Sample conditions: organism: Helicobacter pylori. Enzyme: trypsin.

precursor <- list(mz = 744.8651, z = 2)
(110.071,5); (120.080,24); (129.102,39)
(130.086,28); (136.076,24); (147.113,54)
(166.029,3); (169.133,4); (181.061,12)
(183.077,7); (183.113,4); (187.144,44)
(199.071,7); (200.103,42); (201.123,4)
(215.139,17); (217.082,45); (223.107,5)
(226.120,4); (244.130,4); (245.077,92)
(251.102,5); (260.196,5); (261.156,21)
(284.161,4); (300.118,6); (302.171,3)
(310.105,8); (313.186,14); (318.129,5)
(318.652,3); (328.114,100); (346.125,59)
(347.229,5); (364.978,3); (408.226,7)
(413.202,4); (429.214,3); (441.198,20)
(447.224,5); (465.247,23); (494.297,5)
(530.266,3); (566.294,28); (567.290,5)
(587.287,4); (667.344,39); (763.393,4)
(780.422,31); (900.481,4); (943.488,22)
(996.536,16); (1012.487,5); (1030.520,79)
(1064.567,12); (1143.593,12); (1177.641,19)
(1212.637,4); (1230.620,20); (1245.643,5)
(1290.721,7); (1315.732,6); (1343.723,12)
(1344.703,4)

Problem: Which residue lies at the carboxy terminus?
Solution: Lysine (K)

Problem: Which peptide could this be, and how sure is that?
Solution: DETISYITTGFNK [near certain]

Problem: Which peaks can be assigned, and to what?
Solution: 120.08 = imm(F), 129.10 = y1-18, 130.09 = y1-17, 136.08 = imm(Y), 147.11 = y1, 183.11 = internal IS-18, 187.14 = internal TI-28, 201.12 = internal IS, 215.14 = internal TI, 217.08 = a2, 223.11 = internal SY-28, 244.13 = y2-17, 245.08 = b2, 251.10 = internal SY, 261.16 = y2, 284.16 = internal TIS-18, 302.17 = internal TIS, 318.13 = a3, 328.11 = b3-18, 346.13 = b3, 408.23 = y3, 441.20 = b4-18, 465.25 = y4, 566.29 = y5, 667.34 = y6, 763.39 = y7-17, 780.42 = y7, 943.49 = y8, 1030.52 = y9